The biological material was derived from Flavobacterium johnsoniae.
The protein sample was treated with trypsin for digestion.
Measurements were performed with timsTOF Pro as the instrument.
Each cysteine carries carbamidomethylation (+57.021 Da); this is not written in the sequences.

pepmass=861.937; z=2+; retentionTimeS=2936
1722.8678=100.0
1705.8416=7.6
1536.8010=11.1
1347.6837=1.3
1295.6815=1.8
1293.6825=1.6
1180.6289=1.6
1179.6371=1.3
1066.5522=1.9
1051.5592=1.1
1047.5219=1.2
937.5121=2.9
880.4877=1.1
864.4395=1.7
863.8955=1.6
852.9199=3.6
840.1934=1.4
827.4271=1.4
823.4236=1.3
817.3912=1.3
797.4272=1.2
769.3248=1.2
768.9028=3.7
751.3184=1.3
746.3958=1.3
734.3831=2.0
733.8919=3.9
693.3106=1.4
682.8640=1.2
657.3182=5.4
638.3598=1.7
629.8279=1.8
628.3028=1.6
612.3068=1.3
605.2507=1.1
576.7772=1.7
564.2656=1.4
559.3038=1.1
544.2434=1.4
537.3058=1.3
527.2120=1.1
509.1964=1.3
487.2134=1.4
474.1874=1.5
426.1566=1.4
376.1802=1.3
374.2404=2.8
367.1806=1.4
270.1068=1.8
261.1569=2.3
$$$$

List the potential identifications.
{"ADATANLEGNKTYLNK": "firm"}

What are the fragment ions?
1722.8678 [p], 1536.8010 [y14], 657.3182 [b7], 768.9028 [y14++], 852.9199 [p-H2O++], 937.5121 [y8], 374.2404 [y3], 261.1569 [y2], 1066.5522 [y9], 638.3598 [y5], 1293.6825 [y11], 544.2434 [b6], 1347.6837 [y12-NH3], 537.3058 [y4], 1179.6371 [y10], 682.8640 [y12++], 527.2120 [b6-NH3], 880.4877 [y7]

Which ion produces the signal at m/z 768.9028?
mz=768.9028; ion=y14++; description=the last 14 residues (ATANLEGNKTYLNK), charge 2+